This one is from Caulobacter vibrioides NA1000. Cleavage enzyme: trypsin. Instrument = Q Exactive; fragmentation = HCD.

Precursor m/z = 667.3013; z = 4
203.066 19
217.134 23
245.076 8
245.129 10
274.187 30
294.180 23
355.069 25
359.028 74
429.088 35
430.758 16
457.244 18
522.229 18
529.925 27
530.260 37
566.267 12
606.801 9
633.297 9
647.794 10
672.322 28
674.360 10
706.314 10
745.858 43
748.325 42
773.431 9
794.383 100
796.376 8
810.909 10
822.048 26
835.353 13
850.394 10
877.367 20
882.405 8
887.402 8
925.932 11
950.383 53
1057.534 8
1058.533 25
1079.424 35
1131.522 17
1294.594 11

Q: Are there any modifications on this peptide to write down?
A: Negative.

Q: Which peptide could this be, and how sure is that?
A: SDYRPSEDEPFMNDRQLEYFK
Estimated confidence: firm

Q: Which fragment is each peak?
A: 203.066 b_2+ | 217.134 internal PF-CO | 245.076 internal ED | 245.129 internal PF | 294.180 y_2+ | 457.244 y_3+ | 522.229 b_4+ | 529.925 y_12+++ | 530.260 y_12+++ M+1 | 606.801 y_9++ | 672.322 y_10++ | 706.314 b_6+ | 745.858 y_11++ | 794.383 y_12++ | 822.048 y_19+++ | 835.353 b_7+ | 850.394 y_13-NH3++ | 950.383 b_8+ | 1079.424 b_9+

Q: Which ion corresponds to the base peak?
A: The identity of the m/z 794.383 peak is y_12++: the last 12 residues (PFMNDRQLEYFK), charge 2+.